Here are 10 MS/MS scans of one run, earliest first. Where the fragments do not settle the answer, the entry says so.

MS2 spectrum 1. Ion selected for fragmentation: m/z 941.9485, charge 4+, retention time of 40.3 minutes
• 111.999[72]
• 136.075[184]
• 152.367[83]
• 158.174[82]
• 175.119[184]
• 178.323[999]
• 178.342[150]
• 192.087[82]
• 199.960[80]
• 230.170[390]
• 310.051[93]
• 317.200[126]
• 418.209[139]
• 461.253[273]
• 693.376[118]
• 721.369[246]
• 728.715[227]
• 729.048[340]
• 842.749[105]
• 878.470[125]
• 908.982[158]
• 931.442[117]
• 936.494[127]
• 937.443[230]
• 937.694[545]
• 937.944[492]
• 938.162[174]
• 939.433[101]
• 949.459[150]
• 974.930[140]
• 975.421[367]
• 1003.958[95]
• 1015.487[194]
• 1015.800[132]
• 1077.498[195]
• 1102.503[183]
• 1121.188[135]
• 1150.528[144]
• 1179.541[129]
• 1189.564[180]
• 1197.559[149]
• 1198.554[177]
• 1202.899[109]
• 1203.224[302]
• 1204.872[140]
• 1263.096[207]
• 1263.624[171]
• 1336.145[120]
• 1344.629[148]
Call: [TMT6plex]-SSGPYGGGGQYFAK[TMT6plex]PRN[Deamidated]QGGYGGSSSSSSYGSGR as its M+1 isotope (prob. 0.45) or [TMT6plex]-SSGPYGGGGQYFAK[TMT6plex]PRNQ[Deamidated]GGYGGSSSSSSYGSGR as its M+1 isotope (prob. 0.10)
Annotated peaks (best match): 136.075 imm Y; 175.119 y1; 230.170 cleaved tag; 317.200 b1; 461.253 b3; 693.376 a5; 721.369 b5; 728.715 b17+++; 729.048 b17+++ isotope; 931.442 b9-H2O; 937.443 p-NH3++++; 937.694 p-NH3++++ isotope; 937.944 p-NH3++++ 2nd isotope; 949.459 b9; 974.930 y20++; 1077.498 b10

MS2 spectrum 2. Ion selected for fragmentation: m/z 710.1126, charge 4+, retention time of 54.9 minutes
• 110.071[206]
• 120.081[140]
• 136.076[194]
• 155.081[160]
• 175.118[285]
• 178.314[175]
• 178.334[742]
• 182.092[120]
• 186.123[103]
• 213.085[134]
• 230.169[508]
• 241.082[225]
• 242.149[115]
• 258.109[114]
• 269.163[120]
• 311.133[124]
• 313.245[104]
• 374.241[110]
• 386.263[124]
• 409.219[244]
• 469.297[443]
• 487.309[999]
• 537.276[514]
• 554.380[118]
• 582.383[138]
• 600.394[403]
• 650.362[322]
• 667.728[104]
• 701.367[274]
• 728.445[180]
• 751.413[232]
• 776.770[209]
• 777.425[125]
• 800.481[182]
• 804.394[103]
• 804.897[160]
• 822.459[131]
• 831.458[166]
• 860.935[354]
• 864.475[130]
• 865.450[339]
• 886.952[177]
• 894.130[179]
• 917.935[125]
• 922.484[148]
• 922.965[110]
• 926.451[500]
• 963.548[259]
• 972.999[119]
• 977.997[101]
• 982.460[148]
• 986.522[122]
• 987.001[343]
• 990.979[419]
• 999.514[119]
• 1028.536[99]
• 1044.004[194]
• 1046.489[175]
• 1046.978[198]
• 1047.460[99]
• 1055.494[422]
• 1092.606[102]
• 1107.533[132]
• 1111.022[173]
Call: EK[TMT6plex]LQEEMLQREEAENTLQSFR (prob. 0.99)
Annotated peaks: 120.081 imm F; 175.118 y1; 230.169 cleaved tag; 242.149 int LQ; 258.109 int QE; 409.219 y3; 469.297 b2-H2O; 487.309 b2; 537.276 y4; 582.383 b3-H2O; 600.394 b3; 650.362 y5; 728.445 b4; 751.413 y6; 804.394 y13++; 804.897 y13++ isotope; 860.935 y14++; 865.450 y7; 886.952 b12++; 917.935 y15-NH3++; 922.484 b13++; 926.451 y15++; 977.997 b14-H2O++; 982.460 y16-NH3++; 986.522 b6; 987.001 b14++; 990.979 y16++; 1044.004 b15++; 1046.489 y17-H2O++; 1046.978 y17-NH3++; 1055.494 y17++; 1111.022 y18-NH3++

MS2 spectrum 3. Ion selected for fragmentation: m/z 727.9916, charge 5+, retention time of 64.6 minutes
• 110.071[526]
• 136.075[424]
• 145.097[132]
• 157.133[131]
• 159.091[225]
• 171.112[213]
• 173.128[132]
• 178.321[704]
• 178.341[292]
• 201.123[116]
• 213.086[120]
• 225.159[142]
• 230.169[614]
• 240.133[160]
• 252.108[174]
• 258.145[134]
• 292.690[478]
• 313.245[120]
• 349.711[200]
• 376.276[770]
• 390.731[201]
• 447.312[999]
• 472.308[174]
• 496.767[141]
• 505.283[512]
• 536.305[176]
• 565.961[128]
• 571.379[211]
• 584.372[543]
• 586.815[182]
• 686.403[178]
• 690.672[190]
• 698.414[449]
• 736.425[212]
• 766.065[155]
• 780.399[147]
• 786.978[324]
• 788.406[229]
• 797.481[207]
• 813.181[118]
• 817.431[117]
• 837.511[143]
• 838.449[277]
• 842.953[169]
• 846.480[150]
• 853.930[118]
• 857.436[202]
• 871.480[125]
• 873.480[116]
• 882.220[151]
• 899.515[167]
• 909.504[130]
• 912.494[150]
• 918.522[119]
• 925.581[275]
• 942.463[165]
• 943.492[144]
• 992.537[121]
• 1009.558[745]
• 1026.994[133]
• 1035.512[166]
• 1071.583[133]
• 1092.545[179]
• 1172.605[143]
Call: LGVTANDVK[TMT6plex]NVIIWGNHSSTQYPDVNHAK[TMT6plex] (prob. 0.90)
Annotated peaks: 110.071 imm H; 136.075 imm Y; 159.091 imm W; 171.112 b2; 173.128 int VT-CO; 201.123 int VT; 213.086 int PD; 230.169 cleaved tag; 240.133 int GVT-H2O; 252.108 int NH; 258.145 int GVT; 292.690 y3++; 349.711 y4++; 376.276 y1; 390.731 y5-NH3++; 447.312 y2; 472.308 int K[TMT6plex]N; 496.767 y7-NH3++; 505.283 y7++; 571.379 int VK[TMT6plex]N; 584.372 y3; 586.815 y8++; 686.403 int NDVK[TMT6plex]; 690.672 y16+++; 698.414 y4; 766.065 y18+++; 788.406 y12++; 797.481 y5; 942.463 y15++; 992.537 y7-NH3; 1009.558 y7; 1026.994 y16-NH3++; 1035.512 y16++

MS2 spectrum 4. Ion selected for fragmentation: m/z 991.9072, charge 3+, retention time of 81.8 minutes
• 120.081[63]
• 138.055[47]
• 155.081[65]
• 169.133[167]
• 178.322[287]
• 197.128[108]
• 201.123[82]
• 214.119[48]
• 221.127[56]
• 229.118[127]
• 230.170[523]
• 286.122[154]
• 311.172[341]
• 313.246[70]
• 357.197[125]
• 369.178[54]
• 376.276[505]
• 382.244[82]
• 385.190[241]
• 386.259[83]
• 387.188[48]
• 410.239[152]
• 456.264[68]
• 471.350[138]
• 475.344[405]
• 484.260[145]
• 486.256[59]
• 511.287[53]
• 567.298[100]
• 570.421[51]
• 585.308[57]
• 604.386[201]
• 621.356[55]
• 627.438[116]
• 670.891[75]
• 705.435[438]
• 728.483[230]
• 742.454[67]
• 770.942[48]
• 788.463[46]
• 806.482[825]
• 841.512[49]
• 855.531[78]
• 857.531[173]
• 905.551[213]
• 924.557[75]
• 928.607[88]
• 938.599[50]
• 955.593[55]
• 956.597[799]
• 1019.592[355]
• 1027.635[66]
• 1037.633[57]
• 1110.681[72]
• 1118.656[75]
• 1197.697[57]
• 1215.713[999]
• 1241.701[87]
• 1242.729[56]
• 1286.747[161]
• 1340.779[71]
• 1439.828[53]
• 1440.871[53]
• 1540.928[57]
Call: VETGVLK[TMT6plex]PGMVVTFAPVNVTTEVK[TMT6plex] (prob. 0.99)
Annotated peaks: 120.081 imm F; 155.081 int PG; 169.133 int PV-CO; 197.128 int PV; 201.123 a2; 214.119 int VN; 229.118 b2; 230.170 cleaved tag; 286.122 int PGM; 311.172 int PVN; 369.178 b4-H2O; 376.276 y1; 385.190 int PGMV; 387.188 b4; 410.239 int PVNV; 471.350 int LK[TMT6plex]; 475.344 y2; 484.260 int PGMVV; 486.256 b5; 511.287 int PVNVT; 570.421 int VLK[TMT6plex]; 585.308 int PGMVVT; 604.386 y3; 621.356 b10++; 627.438 int GVLK[TMT6plex]; 670.891 b11++; 705.435 y4; 788.463 y5-H2O; 806.482 y5; 905.551 y6; 928.607 a7; 956.597 b7; 1019.592 y7; 1110.681 b9; 1118.656 y8; 1197.697 y9-H2O; 1215.713 y9; 1241.701 b10; 1286.747 y10; 1340.779 b11

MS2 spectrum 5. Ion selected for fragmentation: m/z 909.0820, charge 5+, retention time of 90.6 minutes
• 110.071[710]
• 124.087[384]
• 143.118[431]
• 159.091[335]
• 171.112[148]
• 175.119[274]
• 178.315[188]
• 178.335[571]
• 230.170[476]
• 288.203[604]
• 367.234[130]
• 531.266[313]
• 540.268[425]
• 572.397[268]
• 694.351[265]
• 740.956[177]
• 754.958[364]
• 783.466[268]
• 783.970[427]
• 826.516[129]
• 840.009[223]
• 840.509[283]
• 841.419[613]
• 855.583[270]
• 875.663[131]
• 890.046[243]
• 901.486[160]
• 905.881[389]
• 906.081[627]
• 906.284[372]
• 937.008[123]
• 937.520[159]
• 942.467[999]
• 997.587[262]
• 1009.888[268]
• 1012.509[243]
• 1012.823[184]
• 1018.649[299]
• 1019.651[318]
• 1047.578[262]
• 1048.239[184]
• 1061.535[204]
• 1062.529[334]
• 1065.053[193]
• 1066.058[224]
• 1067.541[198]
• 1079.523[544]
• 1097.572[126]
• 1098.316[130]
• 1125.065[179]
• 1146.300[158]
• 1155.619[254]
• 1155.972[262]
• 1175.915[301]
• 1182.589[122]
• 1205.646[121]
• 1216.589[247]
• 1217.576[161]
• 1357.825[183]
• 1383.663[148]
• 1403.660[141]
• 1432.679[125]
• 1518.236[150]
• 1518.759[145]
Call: GILTLK[TMT6plex]YPIEHGIITNWDDMEK[TMT6plex]IWHHTFYNELR (prob. 0.90)
Annotated peaks: 110.071 imm H; 143.118 a2; 159.091 imm W; 171.112 b2; 175.119 y1; 230.170 cleaved tag; 288.203 y2; 367.234 b4-H2O; 531.266 y8-H2O++; 540.268 y8++; 572.397 int TLK[TMT6plex]; 694.351 y5; 841.419 y6; 855.583 b6; 937.008 y12++; 942.467 y7; 1018.649 b7; 1019.651 b7 isotope; 1079.523 y8; 1216.589 y9; 1357.825 b10

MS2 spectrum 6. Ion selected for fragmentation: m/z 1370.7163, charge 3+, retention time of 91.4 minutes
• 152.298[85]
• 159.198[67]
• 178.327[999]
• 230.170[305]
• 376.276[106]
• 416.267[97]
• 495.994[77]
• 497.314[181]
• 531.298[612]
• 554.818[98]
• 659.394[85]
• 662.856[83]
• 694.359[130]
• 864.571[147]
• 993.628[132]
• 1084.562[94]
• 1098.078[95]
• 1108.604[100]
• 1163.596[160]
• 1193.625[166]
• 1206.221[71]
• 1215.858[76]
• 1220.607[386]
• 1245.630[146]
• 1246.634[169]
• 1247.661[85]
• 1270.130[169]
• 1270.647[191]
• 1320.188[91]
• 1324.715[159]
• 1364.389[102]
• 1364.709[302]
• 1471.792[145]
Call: [TMT6plex]-SVDYPC[Carbamidomethyl]LLRPSYVLSGSAMNVVFSEDEMK[TMT6plex]K[TMT6plex] as its M+1 isotope (prob. 0.90)
Annotated peaks: 230.170 cleaved tag; 376.276 y1; 416.267 b2; 497.314 y4++; 531.298 b3; 554.818 y5++; 662.856 y7++; 694.359 b4; 864.571 y3; 993.628 y4; 1098.078 b18++; 1163.596 b19++; 1193.625 y27+++; 1220.607 b20++; 1270.130 b21++; 1324.715 y7; 1364.389 p-H2O+++; 1364.709 p-NH3+++; 1471.792 y8

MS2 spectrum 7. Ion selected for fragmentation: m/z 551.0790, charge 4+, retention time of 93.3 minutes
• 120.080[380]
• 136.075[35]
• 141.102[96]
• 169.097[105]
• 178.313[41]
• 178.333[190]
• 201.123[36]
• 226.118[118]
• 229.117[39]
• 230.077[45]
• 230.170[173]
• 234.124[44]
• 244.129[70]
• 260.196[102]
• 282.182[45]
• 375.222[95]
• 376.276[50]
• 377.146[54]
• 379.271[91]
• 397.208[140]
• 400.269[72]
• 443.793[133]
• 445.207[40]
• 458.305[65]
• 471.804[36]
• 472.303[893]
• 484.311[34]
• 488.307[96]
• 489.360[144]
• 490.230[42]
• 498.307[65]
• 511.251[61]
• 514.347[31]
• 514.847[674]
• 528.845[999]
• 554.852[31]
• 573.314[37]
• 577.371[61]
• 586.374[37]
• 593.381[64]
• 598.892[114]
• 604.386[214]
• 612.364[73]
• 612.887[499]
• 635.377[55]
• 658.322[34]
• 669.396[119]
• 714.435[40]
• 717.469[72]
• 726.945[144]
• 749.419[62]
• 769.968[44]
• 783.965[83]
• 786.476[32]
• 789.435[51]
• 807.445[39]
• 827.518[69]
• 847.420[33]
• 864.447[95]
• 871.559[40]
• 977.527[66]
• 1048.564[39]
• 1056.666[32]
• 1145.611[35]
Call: GLK[TMT6plex]EGIPALDNFLDK[TMT6plex]L (prob. 0.98)
Annotated peaks: 120.080 imm F; 230.170 cleaved tag; 489.360 y2; 498.307 b8++; 554.852 b9++; 586.374 y3-H2O; 604.386 y3; 612.364 b10++; 714.435 b5; 717.469 y4; 827.518 b6

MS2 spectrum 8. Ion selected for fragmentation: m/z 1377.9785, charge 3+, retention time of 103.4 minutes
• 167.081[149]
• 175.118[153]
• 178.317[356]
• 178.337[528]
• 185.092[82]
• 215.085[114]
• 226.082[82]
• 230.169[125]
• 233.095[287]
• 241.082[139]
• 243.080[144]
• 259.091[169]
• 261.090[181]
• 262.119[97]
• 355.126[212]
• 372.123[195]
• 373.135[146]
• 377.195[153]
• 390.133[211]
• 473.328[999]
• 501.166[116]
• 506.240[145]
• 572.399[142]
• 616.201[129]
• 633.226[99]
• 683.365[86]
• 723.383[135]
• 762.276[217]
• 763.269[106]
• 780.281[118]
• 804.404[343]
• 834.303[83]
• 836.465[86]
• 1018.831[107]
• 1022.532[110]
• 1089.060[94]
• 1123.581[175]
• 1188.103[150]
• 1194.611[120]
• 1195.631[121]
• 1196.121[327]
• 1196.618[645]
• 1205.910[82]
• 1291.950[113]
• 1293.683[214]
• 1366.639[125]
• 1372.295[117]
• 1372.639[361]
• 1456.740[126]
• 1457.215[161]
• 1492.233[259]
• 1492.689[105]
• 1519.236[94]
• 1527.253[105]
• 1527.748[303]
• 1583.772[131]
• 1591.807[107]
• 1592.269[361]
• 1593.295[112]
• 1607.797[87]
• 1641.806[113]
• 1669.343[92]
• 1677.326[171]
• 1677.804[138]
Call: EMEENFAVEAANYQDTIGRLQDEIQNMK[TMT6plex]EEMAR (prob. 0.90)
Annotated peaks: 175.118 y1; 230.169 cleaved tag; 233.095 a2; 243.080 b2-H2O; 261.090 b2; 355.126 int EEN-H2O; 372.123 b3-H2O; 373.135 int EEN; 377.195 y3; 390.133 b3; 501.166 b4-H2O; 506.240 y4; 616.201 b5-NH3; 633.226 b5; 762.276 b6-H2O; 763.269 b6-NH3; 780.281 b6; 804.404 y11++; 834.303 b7-NH3; 1089.060 y16++; 1123.581 y7; 1196.121 y18++; 1196.618 y18++ isotope; 1372.295 p-NH3+++; 1372.639 p-NH3+++ isotope; 1527.253 y24++; 1527.748 y24++ isotope; 1607.797 y11

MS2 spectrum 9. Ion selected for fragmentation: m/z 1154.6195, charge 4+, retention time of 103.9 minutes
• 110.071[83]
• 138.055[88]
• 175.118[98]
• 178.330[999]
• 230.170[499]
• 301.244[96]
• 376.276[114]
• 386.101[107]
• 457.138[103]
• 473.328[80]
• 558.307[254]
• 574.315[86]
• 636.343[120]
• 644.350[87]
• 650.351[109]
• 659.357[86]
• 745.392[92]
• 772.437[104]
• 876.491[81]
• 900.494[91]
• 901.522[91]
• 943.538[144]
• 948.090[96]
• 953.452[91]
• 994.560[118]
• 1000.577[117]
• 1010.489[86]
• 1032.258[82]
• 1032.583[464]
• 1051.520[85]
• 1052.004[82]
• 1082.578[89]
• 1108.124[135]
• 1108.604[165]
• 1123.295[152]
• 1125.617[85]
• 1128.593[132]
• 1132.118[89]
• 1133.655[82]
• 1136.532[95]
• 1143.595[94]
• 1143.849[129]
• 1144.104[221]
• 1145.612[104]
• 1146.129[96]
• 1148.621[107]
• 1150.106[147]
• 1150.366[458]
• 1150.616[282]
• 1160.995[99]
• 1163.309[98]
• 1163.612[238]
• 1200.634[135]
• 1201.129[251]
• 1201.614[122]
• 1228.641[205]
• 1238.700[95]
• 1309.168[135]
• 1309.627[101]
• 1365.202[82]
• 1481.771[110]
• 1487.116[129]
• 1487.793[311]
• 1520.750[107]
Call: [TMT6plex]-VNDTIQIDLETGK[TMT6plex]ITDFIK[TMT6plex]FDTGNLC[Carbamidomethyl]MVTGGANLGR as its M+1 isotope (prob. 0.90)
Annotated peaks: 175.118 y1; 230.170 cleaved tag; 301.244 a1; 558.307 b3; 644.350 y7; 659.357 b4; 745.392 y8; 772.437 b5; 900.494 b6; 943.538 b13++; 1032.258 b21+++; 1108.124 b16++; 1128.593 b8; 1150.106 p-NH3++++; 1150.366 p-NH3++++ isotope; 1150.616 p-NH3++++ 2nd isotope; 1200.634 y20++; 1201.129 y20++ isotope; 1365.202 y23++; 1520.750 y15

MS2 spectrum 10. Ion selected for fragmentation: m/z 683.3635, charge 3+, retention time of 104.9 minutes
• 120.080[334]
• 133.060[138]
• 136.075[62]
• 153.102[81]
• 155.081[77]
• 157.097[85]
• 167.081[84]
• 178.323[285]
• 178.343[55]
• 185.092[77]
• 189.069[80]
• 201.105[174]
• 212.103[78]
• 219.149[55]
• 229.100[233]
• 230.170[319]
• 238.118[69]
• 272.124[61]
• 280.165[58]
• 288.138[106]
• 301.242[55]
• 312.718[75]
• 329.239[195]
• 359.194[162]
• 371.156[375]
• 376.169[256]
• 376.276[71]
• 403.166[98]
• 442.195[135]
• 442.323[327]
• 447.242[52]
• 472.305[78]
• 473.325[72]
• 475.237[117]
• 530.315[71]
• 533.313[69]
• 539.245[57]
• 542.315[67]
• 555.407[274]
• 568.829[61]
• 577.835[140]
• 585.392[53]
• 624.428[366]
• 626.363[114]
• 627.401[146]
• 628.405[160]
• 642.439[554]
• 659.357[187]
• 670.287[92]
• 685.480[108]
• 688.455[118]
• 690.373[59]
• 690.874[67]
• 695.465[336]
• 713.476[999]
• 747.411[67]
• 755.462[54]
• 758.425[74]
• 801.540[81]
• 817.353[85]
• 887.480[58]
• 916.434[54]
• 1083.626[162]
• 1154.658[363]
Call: [TMT6plex]-VIISAPSADAPMFVMGVN (prob. 0.90)
Annotated peaks: 120.080 imm F; 133.060 y1; 157.097 int GV; 167.081 int PS-H2O; 185.092 int PS; 189.069 int MG; 201.105 int PM-CO; 229.100 int PM; 230.170 cleaved tag; 272.124 y3-NH3; 288.138 int VMG; 301.242 a1; 329.239 b1; 371.156 int PSAD; 376.169 int PMF; 403.166 y4-NH3; 442.195 int PSADA; 442.323 b2; 475.237 int PMFV; 539.245 int PSADAP; 555.407 b3; 624.428 b4-H2O; 642.439 b4; 685.480 a5; 695.465 b5-H2O; 713.476 b5; 1083.626 b9; 1154.658 b10

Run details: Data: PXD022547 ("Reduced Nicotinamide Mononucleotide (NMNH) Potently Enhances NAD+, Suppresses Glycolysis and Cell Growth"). The sample was obtained from Homo sapiens. The digest was prepared with trypsin. For these measurements the instrument was Orbitrap Fusion Lumos and fragmentation was done by HCD.